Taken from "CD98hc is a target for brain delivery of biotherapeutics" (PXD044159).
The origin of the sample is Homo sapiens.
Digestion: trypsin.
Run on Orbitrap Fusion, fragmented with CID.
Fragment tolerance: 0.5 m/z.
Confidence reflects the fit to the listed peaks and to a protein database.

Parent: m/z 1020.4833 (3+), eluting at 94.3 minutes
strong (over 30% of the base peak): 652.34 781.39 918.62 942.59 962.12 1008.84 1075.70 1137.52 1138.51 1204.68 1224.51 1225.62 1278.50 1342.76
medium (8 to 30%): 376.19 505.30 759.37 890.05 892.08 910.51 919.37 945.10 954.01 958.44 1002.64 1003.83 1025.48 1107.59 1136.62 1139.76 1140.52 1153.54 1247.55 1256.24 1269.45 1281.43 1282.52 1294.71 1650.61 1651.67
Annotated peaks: y1 +K(tmt) 376.19 | y2 +E 505.30 | y3 +F 652.34 | y4 +E 781.39 | y5 +E 910.51 | y6 +D 1025.48 | y7 +Q 1153.54 | y8 +Q 1281.43 | y13++ 918.62 | y14++ +S 962.12 | y17++ +SGF 1107.59 | y20++ +PLS 1256.24 | y23+++ +GTR 942.59 | b7 759.37 | b11 1137.52 | b12 +S 1224.51 | b16 1650.61 | b18++ +QQ 954.01 | b20++ +QD 1075.70 | b21++ +E 1139.76 | b22++ +E 1204.68 | b23++ +F 1278.50 | b24++ +E 1342.76 | b18-H2O++ 945.10 | b19-H2O++ 1008.84 | b17++ or y21+++ 890.05 | y20-NH3++ or y20-H2O++ 1247.55 | b23-H2O++ or b23-NH3++ 1269.45 | b12 M+1 1225.62 | y8 M+1 1282.52 | b16 M+1 1651.67
Top hit: SFGTRPLSSGFSPEEAQQQDEEFEK(tmt) (0.99)
Modified residues: a TMT 6/10/11-plex tag on K25; Elemental formula: C130[13C]4H200N33[15N]O48; Monoisotopic mass: 3058.4359 Da; Precursor error: -2.6 ppm; Explained intensity: 83%; Bond coverage: 15 of 24; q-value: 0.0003; Protein: 182 kDa tankyrase-1-binding protein (TNKS1BP1, Q9C0C2); Location: 976-1000; Species: Homo sapiens; Order not fixed by the main ion series: S1-F2, G3-R5, P6-L7, S9-F11, P13-A16